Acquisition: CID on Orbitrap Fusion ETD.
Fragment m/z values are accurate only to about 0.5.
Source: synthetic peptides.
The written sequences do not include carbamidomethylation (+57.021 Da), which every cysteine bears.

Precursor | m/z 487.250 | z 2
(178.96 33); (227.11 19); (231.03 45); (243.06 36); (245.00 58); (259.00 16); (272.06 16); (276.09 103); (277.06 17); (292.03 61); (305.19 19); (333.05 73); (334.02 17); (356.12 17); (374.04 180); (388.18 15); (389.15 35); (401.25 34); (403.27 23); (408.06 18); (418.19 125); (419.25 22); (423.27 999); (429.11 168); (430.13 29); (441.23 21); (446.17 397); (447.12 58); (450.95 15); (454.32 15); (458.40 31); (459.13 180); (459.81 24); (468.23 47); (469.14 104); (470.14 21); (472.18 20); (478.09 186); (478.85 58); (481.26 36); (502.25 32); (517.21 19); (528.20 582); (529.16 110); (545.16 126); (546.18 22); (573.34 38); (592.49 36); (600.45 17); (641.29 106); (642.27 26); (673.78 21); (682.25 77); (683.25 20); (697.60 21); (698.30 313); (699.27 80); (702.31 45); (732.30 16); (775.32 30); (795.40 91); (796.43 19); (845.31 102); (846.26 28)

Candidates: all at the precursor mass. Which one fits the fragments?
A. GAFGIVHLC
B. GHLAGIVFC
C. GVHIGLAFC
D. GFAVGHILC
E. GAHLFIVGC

GAFGIVHLC, candidate A.

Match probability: 99%
Matched peaks: y_1 +C 178.96 | y_2 +L 292.03 | y_3 +H 429.11 | y_4 +V 528.20 | y_5 +I 641.29 | y_6 +G 698.30 | y_7 +F 845.31 | y_7++ 423.27 | y_8++ +A 459.13 | b_3 +GAF 276.09 | b_4 +G 333.05 | b_5 +I 446.17 | b_6 +V 545.16 | b_7 +H 682.25 | b_8 +L 795.40 | a_5 418.19 | precursor-H2O++ 478.09 | y_3 isotope 430.13 | b_5 isotope 447.12 | y_4 isotope 529.16 | b_6 isotope 546.18 | y_5 isotope 642.27 | b_7 isotope 683.25 | y_6 isotope 699.27 | b_8 isotope 796.43 | y_7 isotope 846.26